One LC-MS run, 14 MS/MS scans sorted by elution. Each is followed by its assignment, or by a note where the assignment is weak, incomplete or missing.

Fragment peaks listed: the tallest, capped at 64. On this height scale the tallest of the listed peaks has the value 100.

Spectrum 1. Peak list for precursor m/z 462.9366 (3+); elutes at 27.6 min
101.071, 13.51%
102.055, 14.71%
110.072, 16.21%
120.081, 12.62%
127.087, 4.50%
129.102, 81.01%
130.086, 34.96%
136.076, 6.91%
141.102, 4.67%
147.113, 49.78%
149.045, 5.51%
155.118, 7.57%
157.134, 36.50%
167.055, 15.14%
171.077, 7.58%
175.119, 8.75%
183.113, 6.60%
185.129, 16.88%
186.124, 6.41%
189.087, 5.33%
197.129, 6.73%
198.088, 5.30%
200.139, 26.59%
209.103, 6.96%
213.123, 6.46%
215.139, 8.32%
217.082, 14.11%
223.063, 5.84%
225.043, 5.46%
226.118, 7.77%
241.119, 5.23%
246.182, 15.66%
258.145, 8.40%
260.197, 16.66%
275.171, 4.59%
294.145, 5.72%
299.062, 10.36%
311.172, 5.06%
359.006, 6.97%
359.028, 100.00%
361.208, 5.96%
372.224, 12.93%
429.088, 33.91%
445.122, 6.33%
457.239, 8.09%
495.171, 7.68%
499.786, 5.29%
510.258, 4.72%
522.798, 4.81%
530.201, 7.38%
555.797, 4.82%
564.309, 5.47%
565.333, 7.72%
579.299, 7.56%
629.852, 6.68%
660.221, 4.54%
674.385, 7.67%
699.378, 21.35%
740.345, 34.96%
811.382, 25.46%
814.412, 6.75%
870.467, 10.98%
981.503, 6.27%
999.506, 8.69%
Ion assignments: imm Q at 101.07, imm E at 102.06, y1-H2O at 129.10, y1-NH3 at 130.09, y1 at 147.11, b2-NH3 at 241.12, b2 at 258.15, y2 at 260.20, b8++ at 499.79, b9-NH3++ at 555.80, b9++ at 564.31, y9++ at 565.33, y10++ at 629.85, y5 at 674.39
Rank 1: KELQTLREEIK - confident, 99%
Chemical formula: C60H107N17O20
Error: +0.1 ppm
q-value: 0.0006
Measured neutral mass: 1385.788 Da

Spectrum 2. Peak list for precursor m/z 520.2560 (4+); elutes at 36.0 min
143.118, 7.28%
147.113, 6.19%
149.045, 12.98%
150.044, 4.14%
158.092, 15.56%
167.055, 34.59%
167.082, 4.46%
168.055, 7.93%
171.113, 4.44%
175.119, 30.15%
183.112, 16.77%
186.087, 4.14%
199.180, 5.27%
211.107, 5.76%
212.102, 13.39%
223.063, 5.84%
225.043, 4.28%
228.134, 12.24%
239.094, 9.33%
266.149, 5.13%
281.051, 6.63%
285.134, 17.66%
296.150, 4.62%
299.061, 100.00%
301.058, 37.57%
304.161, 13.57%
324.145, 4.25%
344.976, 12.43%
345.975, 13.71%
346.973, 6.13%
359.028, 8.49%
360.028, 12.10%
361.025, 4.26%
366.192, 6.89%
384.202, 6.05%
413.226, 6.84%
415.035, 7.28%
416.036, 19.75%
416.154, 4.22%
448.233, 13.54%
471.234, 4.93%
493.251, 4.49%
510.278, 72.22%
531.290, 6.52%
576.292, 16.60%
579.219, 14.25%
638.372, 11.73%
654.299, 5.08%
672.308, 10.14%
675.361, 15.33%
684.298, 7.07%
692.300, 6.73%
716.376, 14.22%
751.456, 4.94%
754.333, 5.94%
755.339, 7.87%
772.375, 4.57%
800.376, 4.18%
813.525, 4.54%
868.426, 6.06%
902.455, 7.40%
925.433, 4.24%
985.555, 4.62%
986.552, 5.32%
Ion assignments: y1-NH3 at 158.09, y1 at 175.12, b2-NH3 at 211.11, b2 at 228.13, y3 at 413.23, internal YDH at 416.15, y4-NH3 at 493.25, y4 at 510.28, y5 at 638.37, y6 at 751.46, y8 at 985.56, y8 isotope at 986.55
Rank 1: LNAMYDHTM[+15.9949]YALKPTHR - possible, 55%; or LNAM[+15.9949]YDHTMYALKPTHR - unlikely, 35%
The site of the modification is ambiguous.
Measured neutral mass: 2076.995 Da

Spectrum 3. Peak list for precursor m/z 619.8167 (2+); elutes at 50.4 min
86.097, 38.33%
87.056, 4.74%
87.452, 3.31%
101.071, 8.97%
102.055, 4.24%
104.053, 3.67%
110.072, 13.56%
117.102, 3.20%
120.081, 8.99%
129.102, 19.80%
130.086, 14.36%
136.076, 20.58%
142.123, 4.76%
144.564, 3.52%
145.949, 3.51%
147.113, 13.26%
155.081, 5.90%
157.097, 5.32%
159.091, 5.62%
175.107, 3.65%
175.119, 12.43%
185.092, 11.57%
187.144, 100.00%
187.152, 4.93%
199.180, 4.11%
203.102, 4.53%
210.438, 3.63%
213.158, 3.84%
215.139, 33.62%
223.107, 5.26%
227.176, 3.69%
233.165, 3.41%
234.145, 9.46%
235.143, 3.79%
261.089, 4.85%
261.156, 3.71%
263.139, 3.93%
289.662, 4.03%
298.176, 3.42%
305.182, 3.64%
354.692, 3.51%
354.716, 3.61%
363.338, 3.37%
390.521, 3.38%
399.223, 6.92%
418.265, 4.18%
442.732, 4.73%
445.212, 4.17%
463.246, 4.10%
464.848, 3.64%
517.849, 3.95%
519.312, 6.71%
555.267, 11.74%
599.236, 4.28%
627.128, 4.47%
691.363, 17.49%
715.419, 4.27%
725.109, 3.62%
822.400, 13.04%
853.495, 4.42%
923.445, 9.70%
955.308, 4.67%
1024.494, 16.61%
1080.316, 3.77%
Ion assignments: imm L/I at 86.10, imm M at 104.05, y1-H2O at 129.10, y1-NH3 at 130.09, y1 at 147.11, internal TT-CO at 175.11, internal TT-H2O at 185.09, a2 at 187.14, internal TT at 203.10, b2 at 215.14, y2 at 234.15, b3-H2O at 298.18, y3 at 305.18, b4-H2O at 399.22, y4 at 418.27, y5 at 519.31, y7 at 691.36, y8 at 822.40, y9 at 923.45, y10 at 1024.49
Rank 1: TITTMGDTLASK - confident, 99%
Chemical formula: C51H91N13O20S
Error: -2.9 ppm
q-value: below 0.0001
Measured neutral mass: 1237.619 Da

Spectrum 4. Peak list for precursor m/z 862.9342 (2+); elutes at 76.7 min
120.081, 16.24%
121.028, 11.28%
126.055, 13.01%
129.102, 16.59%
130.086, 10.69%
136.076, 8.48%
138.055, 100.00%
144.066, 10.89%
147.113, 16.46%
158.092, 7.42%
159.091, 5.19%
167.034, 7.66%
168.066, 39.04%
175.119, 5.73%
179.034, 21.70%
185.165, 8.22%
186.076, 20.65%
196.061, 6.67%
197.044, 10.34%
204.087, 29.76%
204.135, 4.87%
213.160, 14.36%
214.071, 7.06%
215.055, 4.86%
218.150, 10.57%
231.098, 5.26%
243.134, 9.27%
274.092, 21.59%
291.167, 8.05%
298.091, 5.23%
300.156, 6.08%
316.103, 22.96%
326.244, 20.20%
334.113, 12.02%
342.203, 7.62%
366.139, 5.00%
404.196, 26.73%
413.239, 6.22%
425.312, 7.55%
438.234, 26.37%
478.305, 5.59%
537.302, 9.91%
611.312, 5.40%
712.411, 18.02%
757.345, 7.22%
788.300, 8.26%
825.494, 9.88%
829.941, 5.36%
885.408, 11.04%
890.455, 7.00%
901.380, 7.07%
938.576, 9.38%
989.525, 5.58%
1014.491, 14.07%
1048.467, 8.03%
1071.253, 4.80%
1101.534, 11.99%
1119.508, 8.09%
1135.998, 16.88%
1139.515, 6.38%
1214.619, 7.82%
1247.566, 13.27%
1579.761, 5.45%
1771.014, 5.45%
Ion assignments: imm F at 120.08, y1-H2O at 129.10, y1-NH3 at 130.09, imm Y at 136.08, y1 at 147.11, y2 at 218.15, y4 at 478.31, b7 at 757.35, b8 at 885.41, b9 at 1048.47, b10 at 1119.51, b11 at 1247.57
Rank 1: RAGLDEDQYAQFLAK - probable, 90%
Chemical formula: C76H117N21O25
Error: +0.5 ppm
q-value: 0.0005
Measured neutral mass: 1723.854 Da
Further peaks fit a co-eluting peptide: LEVAVLSPSQQAVPC[+57.0215]K (2+), giving b2 at 243.13, b3 at 342.20, y3 at 404.20, b4 at 413.24, y10 at 1101.53, y11 at 1214.62

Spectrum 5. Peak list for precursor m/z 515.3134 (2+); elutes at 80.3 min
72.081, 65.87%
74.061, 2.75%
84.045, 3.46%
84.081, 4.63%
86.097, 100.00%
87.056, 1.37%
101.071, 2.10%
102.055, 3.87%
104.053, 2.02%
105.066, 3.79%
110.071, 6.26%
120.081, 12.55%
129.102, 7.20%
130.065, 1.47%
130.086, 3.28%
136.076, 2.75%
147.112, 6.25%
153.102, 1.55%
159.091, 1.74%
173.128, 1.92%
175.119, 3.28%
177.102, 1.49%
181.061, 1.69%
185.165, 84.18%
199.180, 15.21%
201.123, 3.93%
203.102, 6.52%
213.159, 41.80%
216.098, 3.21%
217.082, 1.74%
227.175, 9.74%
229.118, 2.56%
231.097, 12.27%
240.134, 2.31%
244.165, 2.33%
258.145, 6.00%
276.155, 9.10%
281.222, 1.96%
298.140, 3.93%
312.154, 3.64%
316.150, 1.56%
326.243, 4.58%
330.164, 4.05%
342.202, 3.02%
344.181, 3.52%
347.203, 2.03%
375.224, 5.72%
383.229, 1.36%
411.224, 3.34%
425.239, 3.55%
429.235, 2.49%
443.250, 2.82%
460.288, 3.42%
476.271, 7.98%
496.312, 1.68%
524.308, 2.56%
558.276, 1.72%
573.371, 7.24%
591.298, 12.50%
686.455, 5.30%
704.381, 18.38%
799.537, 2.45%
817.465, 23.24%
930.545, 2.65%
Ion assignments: imm V at 72.08, imm T at 74.06, imm E-H2O at 84.05, imm K-NH3 at 84.08, imm L/I at 86.10, imm E at 102.06, y1-H2O at 129.10, y1-NH3 at 130.09, y1 at 147.11, internal TV-CO at 173.13, a2 at 185.17, internal LL-CO at 199.18, internal TV at 201.12, b2 at 213.16, internal DT at 217.08, internal LL at 227.18, internal LD at 229.12, y2-H2O at 258.15, y2 at 276.16, internal DTV-H2O at 298.14, internal LDT-H2O at 312.15, internal DTV at 316.15, b3 at 326.24, internal LDT at 330.16, internal LLD at 342.20, y6-NH3++ at 344.18, y3 at 375.22, internal LDTV at 429.24, internal LLDT at 443.25, y4 at 476.27, y5 at 591.30, y6 at 704.38, y7 at 817.47, y8 at 930.55
Rank 1: VLLLDTVEK - confident, 99%
Chemical formula: C47H84N10O15
Error: +0.5 ppm
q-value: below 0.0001
Measured neutral mass: 1028.612 Da

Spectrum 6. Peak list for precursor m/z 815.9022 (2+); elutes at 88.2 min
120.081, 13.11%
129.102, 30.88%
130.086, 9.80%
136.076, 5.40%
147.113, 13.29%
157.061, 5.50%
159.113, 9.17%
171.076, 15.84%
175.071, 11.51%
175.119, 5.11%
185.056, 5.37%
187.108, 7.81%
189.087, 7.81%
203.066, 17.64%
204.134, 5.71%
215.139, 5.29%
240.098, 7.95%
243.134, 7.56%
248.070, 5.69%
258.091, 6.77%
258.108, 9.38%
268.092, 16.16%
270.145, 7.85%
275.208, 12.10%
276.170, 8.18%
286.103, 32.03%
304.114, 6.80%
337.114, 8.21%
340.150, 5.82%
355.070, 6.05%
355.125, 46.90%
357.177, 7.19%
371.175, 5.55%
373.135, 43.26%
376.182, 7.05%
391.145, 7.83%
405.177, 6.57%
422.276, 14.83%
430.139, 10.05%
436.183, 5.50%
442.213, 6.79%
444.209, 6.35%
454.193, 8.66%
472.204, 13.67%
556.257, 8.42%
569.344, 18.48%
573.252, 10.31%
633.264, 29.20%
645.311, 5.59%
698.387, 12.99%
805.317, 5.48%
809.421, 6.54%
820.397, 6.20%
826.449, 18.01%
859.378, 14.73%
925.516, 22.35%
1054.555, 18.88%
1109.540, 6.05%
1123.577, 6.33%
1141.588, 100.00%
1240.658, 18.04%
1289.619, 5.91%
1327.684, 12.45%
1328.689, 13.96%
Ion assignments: imm F at 120.08, y1-H2O at 129.10, y1-NH3 at 130.09, y1 at 147.11, internal SV-CO at 159.11, internal ST-H2O at 171.08, a2 at 175.07, b2-H2O at 185.06, internal SV at 187.11, internal ST at 189.09, b2 at 203.07, internal QE-H2O at 240.10, internal QE at 258.11, y2 at 275.21, internal FK at 276.17, b3-H2O at 286.10, b3 at 304.11, internal EVQ at 357.18, b4-H2O at 373.14, b4 at 391.15, internal QEF at 405.18, y3 at 422.28, internal SEVQ at 444.21, b5-H2O at 472.20, y4 at 569.34, y5 at 698.39, y6-NH3 at 809.42, y6 at 826.45, y7 at 925.52, y8 at 1054.56, y9-H2O at 1123.58, y9 at 1141.59, y10 at 1240.66, y11 at 1327.68, y11 isotope at 1328.69
Rank 1: DSTSVSEVQEFFKK - confident, 99%
Chemical formula: C72H111N17O26
Error: +0.8 ppm
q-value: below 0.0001
Measured neutral mass: 1629.790 Da

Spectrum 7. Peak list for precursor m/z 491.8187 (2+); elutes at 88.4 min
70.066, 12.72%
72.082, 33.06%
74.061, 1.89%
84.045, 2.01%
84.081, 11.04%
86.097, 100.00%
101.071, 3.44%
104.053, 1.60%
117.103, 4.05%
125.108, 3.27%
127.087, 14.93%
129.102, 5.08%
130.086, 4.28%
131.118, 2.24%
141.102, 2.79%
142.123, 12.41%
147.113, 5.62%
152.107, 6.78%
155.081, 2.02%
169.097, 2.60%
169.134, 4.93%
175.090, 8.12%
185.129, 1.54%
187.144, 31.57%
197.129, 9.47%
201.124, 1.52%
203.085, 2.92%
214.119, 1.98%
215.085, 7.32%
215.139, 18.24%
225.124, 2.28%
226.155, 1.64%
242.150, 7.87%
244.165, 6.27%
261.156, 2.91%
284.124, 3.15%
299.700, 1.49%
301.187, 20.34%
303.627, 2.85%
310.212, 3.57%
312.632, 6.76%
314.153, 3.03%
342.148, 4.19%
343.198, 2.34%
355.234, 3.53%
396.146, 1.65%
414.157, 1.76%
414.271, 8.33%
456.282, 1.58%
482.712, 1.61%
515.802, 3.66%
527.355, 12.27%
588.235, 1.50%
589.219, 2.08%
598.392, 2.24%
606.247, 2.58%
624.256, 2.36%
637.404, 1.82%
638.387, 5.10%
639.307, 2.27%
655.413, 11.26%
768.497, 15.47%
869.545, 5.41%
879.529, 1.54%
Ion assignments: imm P at 70.07, imm T at 74.06, imm Q-NH3 at 84.05, imm K-NH3 at 84.08, imm L/I at 86.10, imm Q at 101.07, internal GP-CO at 127.09, y1-H2O at 129.10, y1-NH3 at 130.09, y1 at 147.11, internal GP at 155.08, a2 at 187.14, b2-H2O at 197.13, b2 at 215.14, y2-H2O at 226.16, internal LQ at 242.15, y2 at 244.17, y3 at 301.19, b3-H2O at 310.21, internal TLQ at 343.20, internal LQL at 355.23, y4 at 414.27, b4 at 456.28, y5 at 527.36, y6-NH3 at 638.39, y6 at 655.41, y7 at 768.50, y8 at 869.55
Rank 1: LTLQLLGPK - confident, 99%
Chemical formula: C46H83N11O12
Error: +0.6 ppm
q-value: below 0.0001
Measured neutral mass: 981.623 Da

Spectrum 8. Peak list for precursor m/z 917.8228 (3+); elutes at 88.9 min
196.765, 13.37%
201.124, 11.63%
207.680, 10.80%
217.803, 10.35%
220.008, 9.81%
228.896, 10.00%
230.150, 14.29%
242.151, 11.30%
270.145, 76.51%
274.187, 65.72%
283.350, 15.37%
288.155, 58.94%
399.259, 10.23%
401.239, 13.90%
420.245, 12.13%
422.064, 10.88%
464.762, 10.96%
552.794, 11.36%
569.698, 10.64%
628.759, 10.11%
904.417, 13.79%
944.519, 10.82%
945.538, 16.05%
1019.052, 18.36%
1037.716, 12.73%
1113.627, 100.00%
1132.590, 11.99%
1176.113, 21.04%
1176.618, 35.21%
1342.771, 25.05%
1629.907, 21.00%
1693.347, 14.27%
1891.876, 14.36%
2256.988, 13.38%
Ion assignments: internal SI at 201.12, internal TK at 230.15, b3-H2O at 270.15, y2 at 274.19, b3 at 288.16, b4 at 401.24, y9-NH3++ at 464.76, y9 at 945.54, y11 at 1113.63, y21++ at 1132.59, y22++ at 1176.11, y22++ isotope at 1176.62, y13 at 1342.77, y16 at 1629.91
Rank 1: SSIISTQNQYSTVTKPAALTGTLDVR - probable, 90%
Chemical formula: C118H199N33O42
Error: +0.6 ppm
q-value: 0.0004
Measured neutral mass: 2750.447 Da

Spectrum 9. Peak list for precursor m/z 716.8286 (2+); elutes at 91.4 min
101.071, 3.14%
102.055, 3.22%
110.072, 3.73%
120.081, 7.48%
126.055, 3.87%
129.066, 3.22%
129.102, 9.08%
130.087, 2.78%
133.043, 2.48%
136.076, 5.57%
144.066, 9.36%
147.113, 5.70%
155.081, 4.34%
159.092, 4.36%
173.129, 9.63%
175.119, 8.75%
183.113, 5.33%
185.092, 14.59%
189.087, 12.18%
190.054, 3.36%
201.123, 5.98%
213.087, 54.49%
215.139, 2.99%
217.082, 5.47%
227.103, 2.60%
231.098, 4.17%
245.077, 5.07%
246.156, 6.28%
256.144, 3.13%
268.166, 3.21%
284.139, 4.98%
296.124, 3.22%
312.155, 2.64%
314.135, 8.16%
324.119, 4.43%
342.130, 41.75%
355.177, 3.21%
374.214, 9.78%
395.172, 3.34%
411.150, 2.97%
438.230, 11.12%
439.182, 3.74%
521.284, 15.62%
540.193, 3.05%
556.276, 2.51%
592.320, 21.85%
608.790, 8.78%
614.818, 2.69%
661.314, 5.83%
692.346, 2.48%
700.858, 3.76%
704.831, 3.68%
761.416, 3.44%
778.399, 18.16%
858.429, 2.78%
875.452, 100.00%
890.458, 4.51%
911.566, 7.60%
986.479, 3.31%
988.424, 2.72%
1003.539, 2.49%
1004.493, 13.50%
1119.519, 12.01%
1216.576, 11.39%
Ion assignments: imm Q at 101.07, imm E at 102.06, imm F at 120.08, imm W at 159.09, y1 at 175.12, internal PD-CO at 185.09, a2 at 189.09, internal PD at 213.09, b2 at 217.08, internal EP at 227.10, internal DE at 245.08, y2 at 246.16, internal PW-CO at 256.14, internal PW at 284.14, b3-H2O at 296.12, b3 at 314.14, internal PDE-H2O at 324.12, internal PDE at 342.13, internal PWA at 355.18, y3 at 374.21, b4-H2O at 411.15, y7++ at 438.23, internal PDEP at 439.18, y4 at 521.28, b5-H2O at 540.19, y5 at 592.32, y10++ at 608.79, y6 at 778.40, y7-NH3 at 858.43, y7 at 875.45, y8-H2O at 986.48, y8 at 1004.49, y9 at 1119.52, y10 at 1216.58
Rank 1: DTPDEPWAFQAR - confident, 99%
Chemical formula: C64H89N17O21
Error: +0.5 ppm
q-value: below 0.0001
Measured neutral mass: 1431.643 Da

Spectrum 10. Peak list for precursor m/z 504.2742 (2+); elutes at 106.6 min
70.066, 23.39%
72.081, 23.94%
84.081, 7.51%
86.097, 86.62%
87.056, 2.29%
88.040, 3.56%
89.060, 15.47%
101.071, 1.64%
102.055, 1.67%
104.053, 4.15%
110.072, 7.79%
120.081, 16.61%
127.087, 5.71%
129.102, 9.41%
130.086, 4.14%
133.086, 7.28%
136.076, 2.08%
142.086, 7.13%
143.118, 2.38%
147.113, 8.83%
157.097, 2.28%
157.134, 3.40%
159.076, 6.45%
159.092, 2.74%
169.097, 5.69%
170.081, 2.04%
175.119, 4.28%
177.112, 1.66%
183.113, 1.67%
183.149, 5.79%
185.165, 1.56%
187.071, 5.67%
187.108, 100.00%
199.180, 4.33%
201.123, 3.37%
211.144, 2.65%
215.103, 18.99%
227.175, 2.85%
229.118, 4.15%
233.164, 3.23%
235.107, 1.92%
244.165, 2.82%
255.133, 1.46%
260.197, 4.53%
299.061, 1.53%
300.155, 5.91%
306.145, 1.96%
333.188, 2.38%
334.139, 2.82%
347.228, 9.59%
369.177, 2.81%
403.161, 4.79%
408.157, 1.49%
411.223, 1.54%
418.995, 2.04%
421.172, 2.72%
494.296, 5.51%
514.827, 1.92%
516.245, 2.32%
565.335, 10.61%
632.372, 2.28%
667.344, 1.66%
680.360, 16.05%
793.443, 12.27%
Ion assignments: imm V at 72.08, imm K-NH3 at 84.08, imm L/I at 86.10, a1 at 88.04, imm F at 120.08, y1-H2O at 129.10, y1-NH3 at 130.09, y1 at 147.11, internal DA-CO at 159.08, internal SL-H2O at 183.11, internal DA at 187.07, a2 at 187.11, internal SL at 201.12, b2 at 215.10, internal ID at 229.12, internal FS at 235.11, y2 at 260.20, internal IDA at 300.16, internal AFS at 306.15, internal DAF at 334.14, y3 at 347.23, internal DAFS at 421.17, y4 at 494.30, y5 at 565.34, y6 at 680.36, y7 at 793.44
Rank 1: DVIDAFSLK - confident, 99%
Chemical formula: C46H74N10O15
Error: +0.3 ppm
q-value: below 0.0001
Measured neutral mass: 1006.534 Da

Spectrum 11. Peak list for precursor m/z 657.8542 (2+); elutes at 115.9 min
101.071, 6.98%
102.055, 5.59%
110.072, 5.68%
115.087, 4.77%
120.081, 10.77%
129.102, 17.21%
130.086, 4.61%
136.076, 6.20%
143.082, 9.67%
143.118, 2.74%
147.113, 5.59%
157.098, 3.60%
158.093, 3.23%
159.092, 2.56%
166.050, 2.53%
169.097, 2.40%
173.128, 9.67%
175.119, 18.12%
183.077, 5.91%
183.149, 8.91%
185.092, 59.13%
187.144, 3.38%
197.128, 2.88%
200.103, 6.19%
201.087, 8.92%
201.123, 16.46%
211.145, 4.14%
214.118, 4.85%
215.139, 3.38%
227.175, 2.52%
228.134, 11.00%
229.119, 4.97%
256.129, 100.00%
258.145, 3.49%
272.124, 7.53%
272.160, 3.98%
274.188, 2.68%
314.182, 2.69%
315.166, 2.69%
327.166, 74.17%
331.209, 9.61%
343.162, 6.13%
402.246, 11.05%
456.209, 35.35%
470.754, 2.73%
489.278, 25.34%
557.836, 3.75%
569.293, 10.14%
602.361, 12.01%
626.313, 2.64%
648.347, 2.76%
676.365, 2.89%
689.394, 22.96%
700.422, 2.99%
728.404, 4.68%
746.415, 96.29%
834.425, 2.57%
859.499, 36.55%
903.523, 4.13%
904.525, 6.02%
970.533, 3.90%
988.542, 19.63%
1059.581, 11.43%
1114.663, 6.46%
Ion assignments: imm E at 102.06, internal AA-CO at 115.09, internal AA at 143.08, a2 at 157.10, y1-NH3 at 158.09, internal SL-CO at 173.13, y1 at 175.12, internal AE-H2O at 183.08, b2 at 185.09, internal AE at 201.09, internal SL at 201.12, internal AAA at 214.12, a3 at 228.13, b3 at 256.13, internal LGS at 258.15, internal AAE at 272.12, internal LSA at 272.16, y2 at 274.19, y3-NH3 at 314.18, internal SAGV at 315.17, b4 at 327.17, y3 at 331.21, internal AAAE at 343.16, y4 at 402.25, b5 at 456.21, y5 at 489.28, b6 at 569.29, y6 at 602.36, b7 at 626.31, y7 at 689.39, y8-H2O at 728.40, y8 at 746.42, y9 at 859.50, y10-H2O at 970.53, y10 at 988.54, y11 at 1059.58
Rank 1: [+42.0106]-AAAAELGSLSAGVR - confident, 99%
Chemical formula: C55H95N17O20
Error: -0.1 ppm
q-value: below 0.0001
Measured neutral mass: 1313.694 Da

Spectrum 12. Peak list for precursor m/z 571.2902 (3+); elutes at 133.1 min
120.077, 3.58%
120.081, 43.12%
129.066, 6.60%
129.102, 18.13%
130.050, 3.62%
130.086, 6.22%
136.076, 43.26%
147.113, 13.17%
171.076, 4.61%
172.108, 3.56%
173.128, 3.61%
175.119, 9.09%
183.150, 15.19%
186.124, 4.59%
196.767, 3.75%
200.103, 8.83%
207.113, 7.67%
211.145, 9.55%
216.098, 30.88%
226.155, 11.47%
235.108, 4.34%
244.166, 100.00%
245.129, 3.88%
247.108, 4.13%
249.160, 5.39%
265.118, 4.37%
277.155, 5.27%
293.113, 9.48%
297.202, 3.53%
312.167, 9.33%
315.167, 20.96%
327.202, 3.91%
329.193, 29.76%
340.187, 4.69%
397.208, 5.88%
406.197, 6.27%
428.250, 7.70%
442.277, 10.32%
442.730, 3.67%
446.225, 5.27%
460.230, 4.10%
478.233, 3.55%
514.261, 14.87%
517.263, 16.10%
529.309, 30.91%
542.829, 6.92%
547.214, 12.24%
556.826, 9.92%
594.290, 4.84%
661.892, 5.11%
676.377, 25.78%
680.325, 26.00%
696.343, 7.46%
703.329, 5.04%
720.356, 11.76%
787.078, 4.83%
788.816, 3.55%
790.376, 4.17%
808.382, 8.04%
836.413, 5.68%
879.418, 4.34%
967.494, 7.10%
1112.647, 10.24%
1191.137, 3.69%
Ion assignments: y1-H2O at 129.10, y1-NH3 at 130.09, imm Y at 136.08, y1 at 147.11, internal AQ-CO at 172.11, internal AQ at 200.10, internal YA-CO at 207.11, b2 at 216.10, y2-H2O at 226.16, internal YA at 235.11, y2 at 244.17, internal LY-CO at 249.16, internal YE-CO at 265.12, internal LY at 277.16, internal YE at 293.11, b3 at 315.17, internal NVL at 327.20, internal LYE at 406.20, b4 at 428.25, y4 at 446.23, y5 at 517.26, y6 at 680.33, b6-NH3 at 703.33, b6 at 720.36, y7-H2O at 790.38, y7 at 808.38, y8 at 879.42
Rank 1: TNVLYELAQYASDPK - confident, 99%
Chemical formula: C77H118N18O26
Error: +1.3 ppm
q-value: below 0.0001
Measured neutral mass: 1710.849 Da

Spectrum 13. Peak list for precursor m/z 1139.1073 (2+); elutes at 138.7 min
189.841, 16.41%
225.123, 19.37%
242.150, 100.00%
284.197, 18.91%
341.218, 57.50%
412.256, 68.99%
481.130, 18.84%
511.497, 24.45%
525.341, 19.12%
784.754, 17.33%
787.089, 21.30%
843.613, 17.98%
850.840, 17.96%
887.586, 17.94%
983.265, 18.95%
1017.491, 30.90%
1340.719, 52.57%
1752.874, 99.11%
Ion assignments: b2-NH3 at 225.12, b2 at 242.15, internal VAL at 284.20, b3 at 341.22, b4 at 412.26, b5 at 525.34, y9 at 1017.49, y12 at 1340.72, y16 at 1752.87
Rank 1: LQVALPDAEPLIHFALNC[+57.0215]GAK - probable, 90%
Chemical formula: C103H165N27O29S
Error: +0.6 ppm
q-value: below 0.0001
Measured neutral mass: 2276.200 Da

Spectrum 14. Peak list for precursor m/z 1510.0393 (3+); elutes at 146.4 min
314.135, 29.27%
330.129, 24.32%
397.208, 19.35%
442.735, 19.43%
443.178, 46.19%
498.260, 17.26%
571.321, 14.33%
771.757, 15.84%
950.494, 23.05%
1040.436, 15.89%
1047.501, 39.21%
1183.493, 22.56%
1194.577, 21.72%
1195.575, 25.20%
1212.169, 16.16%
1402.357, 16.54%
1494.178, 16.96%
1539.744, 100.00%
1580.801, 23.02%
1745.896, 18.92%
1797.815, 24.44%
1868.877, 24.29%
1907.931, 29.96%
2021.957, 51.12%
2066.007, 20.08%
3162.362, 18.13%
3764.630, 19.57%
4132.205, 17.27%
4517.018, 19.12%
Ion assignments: internal DPT at 314.14, internal EEA at 330.13, internal EPVA at 397.21, internal PTDE at 443.18, b9 at 950.49, y9 at 1047.50, y10 at 1194.58, y10 isotope at 1195.58, y13 at 1539.74, b14 at 1580.80, y15 at 1797.82, y16 at 1868.88, b17 at 2021.96
Rank 1: ISVEEALAHPYLEQYYDPTDEPVAEEPFTFSMELDDLPK - possible, 60%
Measured neutral mass: 4527.096 Da

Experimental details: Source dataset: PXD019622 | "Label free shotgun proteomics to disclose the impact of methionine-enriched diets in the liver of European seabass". Taxonomy: Dicentrarchus labrax. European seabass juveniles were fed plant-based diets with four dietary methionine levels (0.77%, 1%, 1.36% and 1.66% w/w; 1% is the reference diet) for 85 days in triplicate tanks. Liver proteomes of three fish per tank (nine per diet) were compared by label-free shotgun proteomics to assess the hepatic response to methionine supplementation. Conditions of this sample: material: liver; time: 85 days of feeding. Proteolysis: trypsin. Instrument for these spectra: Q Exactive.